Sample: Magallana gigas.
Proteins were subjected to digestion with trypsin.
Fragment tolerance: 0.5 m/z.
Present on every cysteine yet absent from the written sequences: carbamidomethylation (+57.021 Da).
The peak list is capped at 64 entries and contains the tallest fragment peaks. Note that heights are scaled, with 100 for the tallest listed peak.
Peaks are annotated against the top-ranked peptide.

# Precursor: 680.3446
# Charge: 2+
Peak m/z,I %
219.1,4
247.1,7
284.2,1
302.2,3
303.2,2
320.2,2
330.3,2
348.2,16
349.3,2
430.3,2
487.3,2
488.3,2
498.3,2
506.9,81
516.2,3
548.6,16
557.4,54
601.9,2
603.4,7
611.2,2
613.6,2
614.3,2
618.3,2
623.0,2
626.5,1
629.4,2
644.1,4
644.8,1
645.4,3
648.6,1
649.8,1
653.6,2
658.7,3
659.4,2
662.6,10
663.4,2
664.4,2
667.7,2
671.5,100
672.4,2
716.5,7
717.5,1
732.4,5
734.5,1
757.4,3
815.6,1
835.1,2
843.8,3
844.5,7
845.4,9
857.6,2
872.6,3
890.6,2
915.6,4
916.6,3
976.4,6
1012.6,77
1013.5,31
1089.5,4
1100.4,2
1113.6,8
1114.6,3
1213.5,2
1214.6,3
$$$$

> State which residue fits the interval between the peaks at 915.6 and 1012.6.
Here the gap is 97.0, a match for proline (P) with its residue mass of 97.1.

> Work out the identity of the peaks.
219.1 a2; 247.1 b2; 348.2 b3; 498.3 b5-H2O; 506.9 y9++; 516.2 b5; 548.6 y10-H2O++; 557.4 y10++; 603.4 y5; 671.5 precursor-H2O++; 716.5 y6; 717.5 y6 iso1; 757.4 b7; 844.5 y7; 915.6 y8; 916.6 y8 iso1; 1012.6 y9; 1013.5 y9 iso1; 1113.6 y10; 1114.6 y10 iso1; 1213.5 b11

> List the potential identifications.
  DMTPAQIDEVLK (confidence 99%)

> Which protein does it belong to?
Sodium/potassium-transporting ATPase subunit alpha (CGI_10005591, K1R0L4), residues 699 to 710.

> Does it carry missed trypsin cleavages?
The peptide contains none.